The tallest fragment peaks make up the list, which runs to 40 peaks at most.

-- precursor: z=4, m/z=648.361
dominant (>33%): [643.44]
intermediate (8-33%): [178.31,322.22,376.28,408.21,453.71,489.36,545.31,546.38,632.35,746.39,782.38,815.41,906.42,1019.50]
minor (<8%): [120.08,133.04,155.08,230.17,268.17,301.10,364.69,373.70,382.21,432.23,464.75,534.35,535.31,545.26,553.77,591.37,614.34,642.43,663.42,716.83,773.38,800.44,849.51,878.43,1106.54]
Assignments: y1+ +K[+229.1629] at 376.28 | y2+ +L at 489.36 | y3+ +G at 546.38 | y4+ +P at 643.44 | y4++ at 322.22 | b2+ +[+229.1629]-DS at 432.23 | b3+ +L at 545.31 | b4+ +S at 632.35 | b5+ +N at 746.39 | b6+ +C[+57.0215] at 906.42 | b7+ +L at 1019.50 | b8+ +S at 1106.54 | b4-H2O+ at 614.34 | a6+ at 878.43 | int PG at 155.08 | int PGL at 268.17 | immonium C(cam) at 133.04 | whole tag at 230.17
Proposed sequence: [+229.1629]-DSLSNC[+57.0215]LSETNLLATVPGLK[+229.1629]
Confidence: 0.99
PTMs: a TMT 6/10/11-plex tag on the N-terminus, carbamidomethylation on C6 and a TMT 6/10/11-plex tag on K20
Elemental formula: C106[13C]8H194N26[15N]2O37S
Intensity explained: 67%
Bonds covered: 11 of 19
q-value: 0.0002
Neutral mass: 2589.415 Da

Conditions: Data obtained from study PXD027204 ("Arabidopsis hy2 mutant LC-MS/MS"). Derived from Arabidopsis thaliana. Cleaved with trypsin. Instrument: Orbitrap Fusion Lumos, HCD.